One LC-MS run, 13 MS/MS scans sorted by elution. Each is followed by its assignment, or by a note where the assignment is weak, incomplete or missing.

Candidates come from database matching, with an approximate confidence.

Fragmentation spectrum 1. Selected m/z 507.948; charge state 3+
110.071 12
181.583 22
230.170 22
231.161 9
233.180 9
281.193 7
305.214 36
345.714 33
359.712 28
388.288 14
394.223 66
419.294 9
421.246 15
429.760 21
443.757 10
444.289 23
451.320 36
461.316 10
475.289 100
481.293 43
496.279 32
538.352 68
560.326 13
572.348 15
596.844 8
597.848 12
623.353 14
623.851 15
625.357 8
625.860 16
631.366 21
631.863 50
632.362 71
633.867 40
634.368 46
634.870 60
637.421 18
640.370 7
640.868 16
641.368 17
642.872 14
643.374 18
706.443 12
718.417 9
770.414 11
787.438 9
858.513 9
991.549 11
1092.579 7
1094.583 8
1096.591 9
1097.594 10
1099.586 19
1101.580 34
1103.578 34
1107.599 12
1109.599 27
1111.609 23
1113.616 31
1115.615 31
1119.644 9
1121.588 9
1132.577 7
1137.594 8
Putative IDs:
1) [+304.2071]-RQES[+79.9663]VSK[+304.2071] | 0.99
Modified residues: a TMTpro tag on the N-terminus, phosphorylation on S4 and a TMTpro tag on K7
Bonds covered: 5 of 6
Stretches of unproven order: Q2-E3
Assignments: 231.161 -> b1++, 305.214 -> tag ion, 359.712 -> b3++, 394.223 -> b4-H3PO4++, 443.757 -> b5-H3PO4++, 451.320 -> y1+, 461.316 -> b1+, 475.289 -> precursor-H3PO4+++, 538.352 -> y2+, 572.348 -> b2-NH3+, 637.421 -> y3+, 706.443 -> y4-H3PO4+, 718.417 -> b3+, 787.438 -> b4-H3PO4+

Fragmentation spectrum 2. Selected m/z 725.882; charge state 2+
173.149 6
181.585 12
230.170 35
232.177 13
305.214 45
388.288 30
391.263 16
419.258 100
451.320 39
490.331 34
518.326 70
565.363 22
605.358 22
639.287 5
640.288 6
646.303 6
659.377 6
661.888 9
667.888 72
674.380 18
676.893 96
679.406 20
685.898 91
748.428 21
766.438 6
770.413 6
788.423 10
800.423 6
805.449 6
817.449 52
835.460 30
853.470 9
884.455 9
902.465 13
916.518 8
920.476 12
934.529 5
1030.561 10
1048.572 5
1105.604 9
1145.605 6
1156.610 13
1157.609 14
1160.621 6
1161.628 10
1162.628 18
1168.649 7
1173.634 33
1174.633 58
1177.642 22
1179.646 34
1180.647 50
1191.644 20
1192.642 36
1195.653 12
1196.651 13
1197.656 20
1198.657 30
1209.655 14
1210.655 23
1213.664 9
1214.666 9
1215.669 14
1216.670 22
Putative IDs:
1) [+304.2071]-NVSS[+79.9663]NNK[+304.2071] | 0.95
Modified residues: a TMTpro tag on the N-terminus, phosphorylation on S4 and a TMTpro tag on K7
Bonds covered: 6 of 6
Stretches of unproven order: none
Assignments: 305.214 -> tag ion, 391.263 -> a1+, 419.258 -> b1+, 451.320 -> y1+, 490.331 -> a2+, 518.326 -> b2+, 565.363 -> y2+, 605.358 -> b3+, 674.380 -> b4-H3PO4+, 676.893 -> precursor-H3PO4++, 679.406 -> y3+, 748.428 -> y4-H3PO4+, 788.423 -> b5-H3PO4+, 835.460 -> y5-H3PO4+, 902.465 -> b6-H3PO4+, 934.529 -> y6-H3PO4+

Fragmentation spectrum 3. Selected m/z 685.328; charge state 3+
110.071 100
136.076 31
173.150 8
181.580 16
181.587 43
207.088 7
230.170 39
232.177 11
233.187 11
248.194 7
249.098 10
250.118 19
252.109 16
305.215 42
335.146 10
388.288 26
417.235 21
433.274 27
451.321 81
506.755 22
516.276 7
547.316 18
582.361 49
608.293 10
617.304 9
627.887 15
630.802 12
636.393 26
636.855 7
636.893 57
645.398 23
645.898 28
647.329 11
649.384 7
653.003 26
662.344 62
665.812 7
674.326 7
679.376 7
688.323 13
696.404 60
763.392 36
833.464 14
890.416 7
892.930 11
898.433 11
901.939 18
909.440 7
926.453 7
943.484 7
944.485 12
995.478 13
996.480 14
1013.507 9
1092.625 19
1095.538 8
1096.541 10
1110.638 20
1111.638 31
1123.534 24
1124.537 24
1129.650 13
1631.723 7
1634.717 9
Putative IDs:
1) [+304.2071]-QNDTYS[+79.9663]QHNMK[+304.2071] | 0.99
Modified residues: a TMTpro tag on the N-terminus, phosphorylation on S6 and a TMTpro tag on K11
Bonds covered: 9 of 10
Stretches of unproven order: S6-Q7
Assignments: 110.071 -> imm(H), 136.076 -> imm(Y), 252.109 -> internal-HN, 305.215 -> tag ion, 417.235 -> y4++, 433.274 -> b1+, 451.321 -> y1+, 547.316 -> b2+, 582.361 -> y2+, 630.802 -> b8-H3PO4++, 662.344 -> b3+, 679.376 -> y3-NH3+, 696.404 -> y3+, 763.392 -> b4+, 833.464 -> y4+, 926.453 -> b5+, 995.478 -> b6-H3PO4+, 996.480 -> b6-H3PO4+ iso1, 1123.534 -> b7-H3PO4+, 1124.537 -> b7-H3PO4+ iso1

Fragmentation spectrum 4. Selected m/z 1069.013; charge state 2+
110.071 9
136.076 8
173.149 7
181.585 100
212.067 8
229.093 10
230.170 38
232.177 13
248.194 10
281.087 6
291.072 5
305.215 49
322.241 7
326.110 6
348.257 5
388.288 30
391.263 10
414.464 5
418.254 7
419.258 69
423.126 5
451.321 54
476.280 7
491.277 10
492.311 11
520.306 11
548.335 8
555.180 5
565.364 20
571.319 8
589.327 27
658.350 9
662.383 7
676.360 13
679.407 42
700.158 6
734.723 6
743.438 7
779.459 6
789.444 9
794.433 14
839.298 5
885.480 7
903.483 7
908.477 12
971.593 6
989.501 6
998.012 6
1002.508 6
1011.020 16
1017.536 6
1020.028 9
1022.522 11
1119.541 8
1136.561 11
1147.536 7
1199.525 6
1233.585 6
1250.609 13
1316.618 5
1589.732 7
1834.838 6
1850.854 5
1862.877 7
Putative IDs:
1) [+304.2071]-NTS[+79.9663]SLNNNNDNNK[+304.2071] | 0.65
2) [+304.2071]-NTSS[+79.9663]LNNNNDNNK[+304.2071] | 0.35
The fragments leave the site open.
Assignments (first sequence): 229.093 -> internal-NN, 305.215 -> tag ion, 391.263 -> a1+, 419.258 -> b1+, 451.321 -> y1+, 492.311 -> a2+, 520.306 -> b2+, 548.335 -> y2-NH3+, 565.364 -> y2+, 589.327 -> b3-H3PO4+, 662.383 -> y3-NH3+, 676.360 -> b4-H3PO4+, 679.407 -> y3+, 789.444 -> b5-H3PO4+, 794.433 -> y4+, 903.483 -> b6-H3PO4+, 908.477 -> y5+, 1017.536 -> b7-H3PO4+, 1020.028 -> precursor-H3PO4++, 1022.522 -> y6+, 1119.541 -> y7-NH3+, 1136.561 -> y7+, 1233.585 -> y8-NH3+, 1250.609 -> y8+

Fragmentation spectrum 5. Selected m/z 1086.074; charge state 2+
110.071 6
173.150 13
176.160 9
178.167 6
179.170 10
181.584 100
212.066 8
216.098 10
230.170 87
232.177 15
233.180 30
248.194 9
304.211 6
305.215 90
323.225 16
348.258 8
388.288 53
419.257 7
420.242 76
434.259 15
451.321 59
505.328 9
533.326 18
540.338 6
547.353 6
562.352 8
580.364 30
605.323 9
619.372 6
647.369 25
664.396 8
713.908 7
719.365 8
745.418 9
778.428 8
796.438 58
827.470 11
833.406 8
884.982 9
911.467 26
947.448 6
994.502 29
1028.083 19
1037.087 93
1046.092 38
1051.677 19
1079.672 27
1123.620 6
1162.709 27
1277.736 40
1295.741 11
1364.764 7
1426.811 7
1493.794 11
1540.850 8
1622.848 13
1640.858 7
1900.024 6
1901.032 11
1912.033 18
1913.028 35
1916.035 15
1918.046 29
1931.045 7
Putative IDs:
1) [+304.2071]-DINK[+304.2071]T[+79.9663]DSEEK[+304.2071] | 0.99
Modified residues: a TMTpro tag on the N-terminus, a TMTpro tag on K4, phosphorylation on T5 and a TMTpro tag on K10
Bonds covered: 8 of 9
Stretches of unproven order: S7-E8
Assignments: 305.215 -> tag ion, 420.242 -> b1+, 451.321 -> y1+, 505.328 -> a2+, 533.326 -> b2+, 547.353 -> internal-NK[+304.2071], 562.352 -> y2-H2O+, 580.364 -> y2+, 619.372 -> a3+, 647.369 -> b3+, 713.908 -> y7-H3PO4++, 778.428 -> y4-H2O+, 796.438 -> y4+, 827.470 -> y9-H3PO4++, 911.467 -> y5+, 994.502 -> y6-H3PO4+, 1037.087 -> precursor-H3PO4++, 1051.677 -> a4+, 1079.672 -> b4+, 1162.709 -> b5-H3PO4+, 1277.736 -> b6-H3PO4+, 1364.764 -> b7-H3PO4+, 1426.811 -> y7-H3PO4+, 1540.850 -> y8-H3PO4+, 1622.848 -> b9-H3PO4+

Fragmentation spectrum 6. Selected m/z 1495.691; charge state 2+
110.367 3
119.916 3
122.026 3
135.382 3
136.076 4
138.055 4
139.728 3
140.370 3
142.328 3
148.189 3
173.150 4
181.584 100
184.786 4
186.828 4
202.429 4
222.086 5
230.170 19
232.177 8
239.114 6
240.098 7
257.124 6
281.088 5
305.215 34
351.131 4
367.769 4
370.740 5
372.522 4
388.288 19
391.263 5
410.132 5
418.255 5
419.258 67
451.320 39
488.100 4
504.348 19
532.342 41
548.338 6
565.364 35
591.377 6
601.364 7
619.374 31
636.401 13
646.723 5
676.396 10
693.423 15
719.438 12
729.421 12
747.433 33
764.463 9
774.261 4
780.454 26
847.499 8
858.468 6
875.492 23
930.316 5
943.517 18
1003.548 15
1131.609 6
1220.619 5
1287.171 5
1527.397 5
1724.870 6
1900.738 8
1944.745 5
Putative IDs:
1) [+304.2071]-NLSQQQQS[+79.9663]NDENNYYSQNK[+304.2071] | 0.98
Modified residues: a TMTpro tag on the N-terminus, phosphorylation on S8 and a TMTpro tag on K19
Bonds covered: 13 of 18
Stretches of unproven order: S8-N12, N13-Y14
Assignments: 136.076 -> imm(Y), 257.124 -> internal-QQ, 305.215 -> tag ion, 391.263 -> a1+, 419.258 -> b1+, 451.320 -> y1+, 504.348 -> a2+, 532.342 -> b2+, 548.338 -> y2-NH3+, 565.364 -> y2+, 591.377 -> a3+, 601.364 -> b3-H2O+, 619.374 -> b3+, 676.396 -> y3-NH3+, 693.423 -> y3+, 719.438 -> a4+, 729.421 -> b4-H2O+, 747.433 -> b4+, 780.454 -> y4+, 847.499 -> a5+, 858.468 -> b5-NH3+, 875.492 -> b5+, 943.517 -> y5+, 1003.548 -> b6+, 1131.609 -> b7+, 1220.619 -> y7+

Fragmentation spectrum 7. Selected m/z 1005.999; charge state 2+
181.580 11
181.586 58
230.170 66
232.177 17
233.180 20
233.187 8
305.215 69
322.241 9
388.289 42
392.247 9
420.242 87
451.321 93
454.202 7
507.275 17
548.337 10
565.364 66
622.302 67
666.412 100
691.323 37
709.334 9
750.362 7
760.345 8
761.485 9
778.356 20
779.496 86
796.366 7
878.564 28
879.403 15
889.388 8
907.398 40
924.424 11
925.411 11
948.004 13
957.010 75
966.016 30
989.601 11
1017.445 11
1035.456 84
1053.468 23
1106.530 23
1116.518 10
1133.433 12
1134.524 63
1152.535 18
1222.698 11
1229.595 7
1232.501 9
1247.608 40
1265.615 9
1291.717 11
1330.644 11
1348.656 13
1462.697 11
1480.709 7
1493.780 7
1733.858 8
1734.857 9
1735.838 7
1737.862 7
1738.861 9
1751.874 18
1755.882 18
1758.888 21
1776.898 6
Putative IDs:
1) [+304.2071]-DSDSS[+79.9663]EQVLTNK[+304.2071] | 0.65
2) [+304.2071]-DSDS[+79.9663]SEQVLTNK[+304.2071] | 0.30
The fragments leave the site open.
Assignments (first sequence): 305.215 -> tag ion, 392.247 -> a1+, 420.242 -> b1+, 451.321 -> y1+, 507.275 -> b2+, 548.337 -> y2-NH3+, 565.364 -> y2+, 622.302 -> b3+, 666.412 -> y3+, 691.323 -> b4-H2O+, 709.334 -> b4+, 761.485 -> y4-H2O+, 778.356 -> b5-H3PO4+, 779.496 -> y4+, 878.564 -> y5+, 907.398 -> b6-H3PO4+, 957.010 -> precursor-H3PO4++, 989.601 -> y6-NH3+, 1035.456 -> b7-H3PO4+, 1133.433 -> b7+, 1134.524 -> b8-H3PO4+, 1232.501 -> b8+, 1247.608 -> b9-H3PO4+, 1291.717 -> y9-H3PO4+, 1348.656 -> b10-H3PO4+, 1462.697 -> b11-H3PO4+, 1493.780 -> y11-H3PO4+

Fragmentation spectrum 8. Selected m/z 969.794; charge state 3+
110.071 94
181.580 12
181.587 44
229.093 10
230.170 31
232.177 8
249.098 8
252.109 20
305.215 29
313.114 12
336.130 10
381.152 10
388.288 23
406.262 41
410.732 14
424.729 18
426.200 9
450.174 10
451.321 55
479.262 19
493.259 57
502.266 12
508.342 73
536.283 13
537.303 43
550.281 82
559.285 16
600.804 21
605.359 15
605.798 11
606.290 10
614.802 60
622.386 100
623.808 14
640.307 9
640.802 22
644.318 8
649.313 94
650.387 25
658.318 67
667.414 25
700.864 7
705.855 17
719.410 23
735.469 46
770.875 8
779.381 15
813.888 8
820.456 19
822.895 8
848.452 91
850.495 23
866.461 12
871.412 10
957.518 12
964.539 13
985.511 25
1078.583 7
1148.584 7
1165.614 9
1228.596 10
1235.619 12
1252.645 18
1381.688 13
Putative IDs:
1) [+304.2071]-TMLS[+79.9663]EHNESIESSNNDINGK[+304.2071] | 0.95
2) [+304.2071]-TMLSEHNES[+79.9663]IESSNNDINGK[+304.2071] | 0.05
The fragments leave the site open.
Modified residues: a TMTpro tag on the N-terminus, phosphorylation on S4 and a TMTpro tag on K20
Bonds covered: 13 of 19
Stretches of unproven order: S4-I10
Assignments (first sequence): 110.071 -> imm(H), 229.093 -> internal-NN, 252.109 -> internal-HN, 305.215 -> tag ion, 381.152 -> internal-EHN, 406.262 -> b1+, 451.321 -> y1+, 493.259 -> b6-H3PO4++, 508.342 -> y2+, 537.303 -> b2+, 550.281 -> b7-H3PO4++, 605.359 -> y3-NH3+, 614.802 -> b8-H3PO4++, 622.386 -> y3+, 650.387 -> b3+, 658.318 -> b9-H3PO4++, 719.410 -> b4-H3PO4+, 735.469 -> y4+, 779.381 -> b11-H3PO4++, 822.895 -> b12-H3PO4++, 848.452 -> b5-H3PO4+, 850.495 -> y5+, 964.539 -> y6+, 985.511 -> b6-H3PO4+, 1078.583 -> y7+, 1148.584 -> y8-NH3+, 1165.614 -> y8+, 1228.596 -> b8-H3PO4+, 1235.619 -> y9-NH3+, 1252.645 -> y9+, 1381.688 -> y10+

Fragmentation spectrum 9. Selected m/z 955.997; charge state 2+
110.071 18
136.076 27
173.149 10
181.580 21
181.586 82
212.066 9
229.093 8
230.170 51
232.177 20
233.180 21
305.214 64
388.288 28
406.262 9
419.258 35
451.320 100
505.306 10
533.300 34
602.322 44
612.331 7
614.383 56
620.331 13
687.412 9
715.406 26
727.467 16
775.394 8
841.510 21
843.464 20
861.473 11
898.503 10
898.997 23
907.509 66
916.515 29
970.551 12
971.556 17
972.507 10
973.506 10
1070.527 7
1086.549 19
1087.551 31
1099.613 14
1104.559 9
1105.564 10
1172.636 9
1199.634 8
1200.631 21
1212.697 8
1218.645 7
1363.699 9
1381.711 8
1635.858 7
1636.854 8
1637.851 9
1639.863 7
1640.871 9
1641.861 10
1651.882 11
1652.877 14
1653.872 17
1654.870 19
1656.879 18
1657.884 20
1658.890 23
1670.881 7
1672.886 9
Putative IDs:
1) [+304.2071]-NNS[+79.9663]LQENIYK[+304.2071] | 0.99
Modified residues: a TMTpro tag on the N-terminus, phosphorylation on S3 and a TMTpro tag on K10
Bonds covered: 7 of 9
Stretches of unproven order: S3-Q5
Assignments: 136.076 -> imm(Y), 305.214 -> tag ion, 419.258 -> b1+, 451.320 -> y1+, 505.306 -> a2+, 533.300 -> b2+, 602.322 -> b3-H3PO4+, 614.383 -> y2+, 715.406 -> b4-H3PO4+, 727.467 -> y3+, 841.510 -> y4+, 843.464 -> b5-H3PO4+, 970.551 -> y5+, 972.507 -> b6-H3PO4+, 973.506 -> b6-H3PO4+ iso1, 1086.549 -> b7-H3PO4+, 1199.634 -> b8-H3PO4+

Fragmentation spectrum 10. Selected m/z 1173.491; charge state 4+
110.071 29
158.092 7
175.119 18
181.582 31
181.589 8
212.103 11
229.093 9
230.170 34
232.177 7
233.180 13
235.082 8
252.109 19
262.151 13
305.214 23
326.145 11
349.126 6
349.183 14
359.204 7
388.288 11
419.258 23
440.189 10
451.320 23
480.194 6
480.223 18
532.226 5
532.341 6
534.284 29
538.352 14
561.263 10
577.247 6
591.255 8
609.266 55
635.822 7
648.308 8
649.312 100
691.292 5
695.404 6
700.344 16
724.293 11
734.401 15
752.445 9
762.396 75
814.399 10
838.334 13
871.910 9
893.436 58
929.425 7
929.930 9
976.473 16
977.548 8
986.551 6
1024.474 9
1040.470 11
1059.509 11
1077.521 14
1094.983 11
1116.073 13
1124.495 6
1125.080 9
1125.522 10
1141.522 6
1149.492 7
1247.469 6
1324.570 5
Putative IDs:
1) [+304.2071]-NDDIMM[+15.9949]TPNNNHNNNTEDFS[+79.9663]DDDLDEK[+304.2071]NDEMSSR | 0.85
2) [+304.2071]-NDDIMM[+15.9949]TPNNNHNNNT[+79.9663]EDFSDDDLDEK[+304.2071]NDEMSSR | 0.10
The fragments leave the site open.
Modified residues: a TMTpro tag on the N-terminus, oxidation on M6, phosphorylation on S20 and a TMTpro tag on K27
Bonds covered: 19 of 33
Stretches of unproven order: P8-D21, L24-D25
Assignments (first sequence): 110.071 -> imm(H), 158.092 -> y1-NH3+, 175.119 -> y1+, 212.103 -> internal-PN, 229.093 -> internal-NN, 252.109 -> internal-NH, 262.151 -> y2+, 305.214 -> tag ion, 326.145 -> internal-PNN, 349.183 -> y3+, 419.258 -> b1+, 440.189 -> internal-PNNN, 480.194 -> internal-NNNH, 480.223 -> y4+, 534.284 -> b2+, 577.247 -> internal-PNNNH, 591.255 -> y5-H2O+, 609.266 -> y5+, 635.822 -> y8++, 649.312 -> b3+, 691.292 -> internal-PNNNHN, 700.344 -> y9++, 724.293 -> y6+, 734.401 -> a4+, 762.396 -> b4+, 814.399 -> y11++, 838.334 -> y7+, 871.910 -> y12++, 893.436 -> b5+, 929.425 -> y13++, 929.930 -> y13++ iso1, 976.473 -> b6-CH4SO+, 1040.470 -> b6+, 1077.521 -> b7-CH4SO+, 1094.983 -> y16-H3PO4++, 1124.495 -> b7-NH3+, 1141.522 -> b7+, 1324.570 -> y20-H3PO4++

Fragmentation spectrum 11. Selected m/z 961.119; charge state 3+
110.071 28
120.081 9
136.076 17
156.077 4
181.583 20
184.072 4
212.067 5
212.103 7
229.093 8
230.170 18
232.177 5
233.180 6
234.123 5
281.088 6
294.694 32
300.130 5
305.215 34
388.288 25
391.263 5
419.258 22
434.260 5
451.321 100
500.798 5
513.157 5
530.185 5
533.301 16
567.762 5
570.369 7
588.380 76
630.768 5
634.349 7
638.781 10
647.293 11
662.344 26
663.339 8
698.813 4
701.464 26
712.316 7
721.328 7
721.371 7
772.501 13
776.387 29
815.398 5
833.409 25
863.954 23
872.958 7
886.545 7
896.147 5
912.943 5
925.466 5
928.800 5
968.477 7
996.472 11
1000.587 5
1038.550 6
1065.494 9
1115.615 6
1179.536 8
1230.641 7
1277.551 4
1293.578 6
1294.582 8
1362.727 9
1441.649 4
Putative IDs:
1) [+304.2071]-NNENGYS[+79.9663]NNFLDDNNALHK[+304.2071] | 0.99
Modified residues: a TMTpro tag on the N-terminus, phosphorylation on S7 and a TMTpro tag on K19
Bonds covered: 14 of 18
Stretches of unproven order: S7-L11
Assignments: 110.071 -> imm(H), 120.081 -> imm(F), 136.076 -> imm(Y), 229.093 -> internal-NN, 294.694 -> y2++, 300.130 -> internal-NNA, 305.215 -> tag ion, 391.263 -> a1+, 419.258 -> b1+, 451.321 -> y1+, 500.798 -> y6++, 533.301 -> b2+, 570.369 -> y2-H2O+, 588.380 -> y2+, 634.349 -> a3+, 662.344 -> b3+, 701.464 -> y3+, 772.501 -> y4+, 776.387 -> b4+, 815.398 -> b5-H2O+, 833.409 -> b5+, 886.545 -> y5+, 968.477 -> a6+, 996.472 -> b6+, 1000.587 -> y6+, 1065.494 -> b7-H3PO4+, 1115.615 -> y7+, 1179.536 -> b8-H3PO4+, 1230.641 -> y8+, 1293.578 -> b9-H3PO4+, 1294.582 -> b9-H3PO4+ iso1

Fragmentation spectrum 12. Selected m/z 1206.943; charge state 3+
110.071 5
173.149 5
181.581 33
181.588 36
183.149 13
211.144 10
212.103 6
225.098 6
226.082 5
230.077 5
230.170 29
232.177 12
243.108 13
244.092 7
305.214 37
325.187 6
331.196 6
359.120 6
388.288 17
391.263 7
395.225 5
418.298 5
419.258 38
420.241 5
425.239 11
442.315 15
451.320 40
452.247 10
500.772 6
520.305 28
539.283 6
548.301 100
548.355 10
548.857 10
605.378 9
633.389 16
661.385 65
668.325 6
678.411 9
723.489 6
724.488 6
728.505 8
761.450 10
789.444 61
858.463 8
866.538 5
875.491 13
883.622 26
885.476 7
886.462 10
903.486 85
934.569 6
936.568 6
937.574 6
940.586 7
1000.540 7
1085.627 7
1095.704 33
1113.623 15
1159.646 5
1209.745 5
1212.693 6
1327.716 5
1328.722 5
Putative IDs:
1) [+304.2071]-NEIQNPLVDNEAADS[+79.9663]TADQNPDK[+304.2071]K[+304.2071] | 0.75
2) [+304.2071]-NEIQNPLVDNEAADST[+79.9663]ADQNPDK[+304.2071]K[+304.2071] | 0.25
The fragments leave the site open.
Assignments (first sequence): 183.149 -> internal-PL-CO, 211.144 -> internal-PL, 212.103 -> internal-NP, 226.082 -> internal-NE-H2O, 230.077 -> internal-DN, 243.108 -> internal-QN, 244.092 -> internal-NE, 305.214 -> tag ion, 325.187 -> internal-NPL, 359.120 -> internal-DNE, 391.263 -> a1+, 419.258 -> b1+, 425.239 -> internal-PLVD, 442.315 -> y2++, 451.320 -> y1+, 520.305 -> a2+, 539.283 -> internal-PLVDN, 548.301 -> b2+, 548.355 -> y4++, 548.857 -> y4++ iso1, 605.378 -> y5++, 633.389 -> a3+, 661.385 -> b3+, 668.325 -> internal-PLVDNE, 761.450 -> a4+, 789.444 -> b4+, 875.491 -> a5+, 883.622 -> y2+, 885.476 -> b5-H2O+, 886.462 -> b5-NH3+, 903.486 -> b5+, 1000.540 -> b6+, 1085.627 -> a7+, 1095.704 -> y4+, 1113.623 -> b7+, 1209.745 -> y5+, 1212.693 -> b8+, 1327.716 -> b9+, 1328.722 -> b9+ iso1

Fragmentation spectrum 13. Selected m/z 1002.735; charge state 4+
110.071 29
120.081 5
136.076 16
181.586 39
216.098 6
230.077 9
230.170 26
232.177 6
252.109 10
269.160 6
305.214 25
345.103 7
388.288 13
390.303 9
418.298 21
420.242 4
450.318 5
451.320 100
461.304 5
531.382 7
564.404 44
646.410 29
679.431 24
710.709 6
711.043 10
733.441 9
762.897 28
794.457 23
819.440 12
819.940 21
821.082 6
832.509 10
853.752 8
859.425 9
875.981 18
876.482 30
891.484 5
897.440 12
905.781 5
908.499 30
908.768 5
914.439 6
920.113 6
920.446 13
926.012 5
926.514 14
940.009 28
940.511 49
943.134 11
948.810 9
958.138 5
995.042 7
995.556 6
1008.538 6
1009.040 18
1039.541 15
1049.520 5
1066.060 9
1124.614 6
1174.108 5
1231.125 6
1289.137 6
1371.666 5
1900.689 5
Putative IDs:
1) [+304.2071]-LIDSVYEERDIIQHNTNDDNS[+79.9663]LMNDDIK[+304.2071] | 0.60
2) [+304.2071]-LIDSVYEERDIIQHNT[+79.9663]NDDNSLMNDDIK[+304.2071] | 0.40
The fragments leave the site open.
Assignments (first sequence): 110.071 -> imm(H), 136.076 -> imm(Y), 216.098 -> internal-NT, 230.077 -> internal-ND, 252.109 -> internal-HN, 305.214 -> tag ion, 345.103 -> internal-NDD, 390.303 -> a1+, 418.298 -> b1+, 451.320 -> y1+, 531.382 -> b2+, 564.404 -> y2+, 646.410 -> b3+, 679.431 -> y3+, 710.709 -> b15+++, 711.043 -> b15+++ iso1, 733.441 -> b4+, 762.897 -> b10++, 794.457 -> y4+, 819.440 -> b11++, 819.940 -> b11++ iso1, 832.509 -> b5+, 875.981 -> b12++, 876.482 -> b12++ iso1, 908.499 -> y5+, 940.009 -> b13++, 940.511 -> b13++ iso1, 1008.538 -> b14++, 1039.541 -> y6+, 1124.614 -> b7+

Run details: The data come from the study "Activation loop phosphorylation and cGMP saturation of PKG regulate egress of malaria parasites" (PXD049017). Organism(s): Plasmodium falciparum 3D7. Conditions of this sample: strain: 3D7; material: schizonts; treatment: compound 2 for 2 h then washout for 15 min; extract: phosphopeptides (SMOAC TiO2 and Fe-NTA), high pH reversed-phase fraction; tmt mix: PKG-GFP control, pkg T695A and pkg T695E lines (rapamycin treated), 3 biological x 2 technical replicates; fraction: 4. The protease used was trypsin. Fragment spectra were generated by HCD and measured on Orbitrap Eclipse.